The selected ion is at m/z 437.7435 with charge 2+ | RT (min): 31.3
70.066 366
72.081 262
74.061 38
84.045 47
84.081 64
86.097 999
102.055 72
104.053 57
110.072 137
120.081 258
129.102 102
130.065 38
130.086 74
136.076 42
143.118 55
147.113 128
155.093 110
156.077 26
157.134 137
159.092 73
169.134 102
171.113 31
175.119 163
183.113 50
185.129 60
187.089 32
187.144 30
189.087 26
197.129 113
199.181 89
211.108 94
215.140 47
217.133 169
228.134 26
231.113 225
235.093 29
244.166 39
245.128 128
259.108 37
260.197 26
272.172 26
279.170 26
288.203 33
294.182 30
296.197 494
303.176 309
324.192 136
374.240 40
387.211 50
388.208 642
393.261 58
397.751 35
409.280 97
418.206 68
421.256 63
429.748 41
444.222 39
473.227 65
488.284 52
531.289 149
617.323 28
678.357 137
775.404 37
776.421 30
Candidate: VPFIDQR (prob. 99%)
Mods: none
Molecular formula: C40H63N11O11
Monoisotopic mass: 873.4709 Da
Explained intensity: 54%
Cleavages seen: 6 of 6
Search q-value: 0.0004
From protein: glutathione transferase (PSYICH_LOCUS2825, A0A9P0CIJ5)
Position in protein: 27-33
Species: Psylliodes chrysocephalus
Measured neutral mass: 873.472 Da
Residues whose order the peaks leave open: none
Matched peaks:
m/z 70.07: immonium P
m/z 72.08: immonium V
m/z 84.05: immonium Q-NH3
m/z 86.10: immonium L/I
m/z 120.08: immonium F
m/z 169.13: a2
m/z 175.12: y1
m/z 197.13: b2
m/z 217.13: int. PF-CO
m/z 245.13: int. PF
m/z 303.18: y2
m/z 388.21: y6++
m/z 418.21: y3
m/z 531.29: y4
m/z 678.36: y5
m/z 775.40: y6

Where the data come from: In terms of species, the sample is from Psylliodes chrysocephalus. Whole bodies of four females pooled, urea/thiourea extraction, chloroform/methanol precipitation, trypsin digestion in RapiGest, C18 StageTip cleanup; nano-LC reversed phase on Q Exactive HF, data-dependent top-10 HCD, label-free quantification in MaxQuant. Recorded for this sample: material: whole body, adult females (pool of 4). The protease here was trypsin. Fragmentation was done with HCD.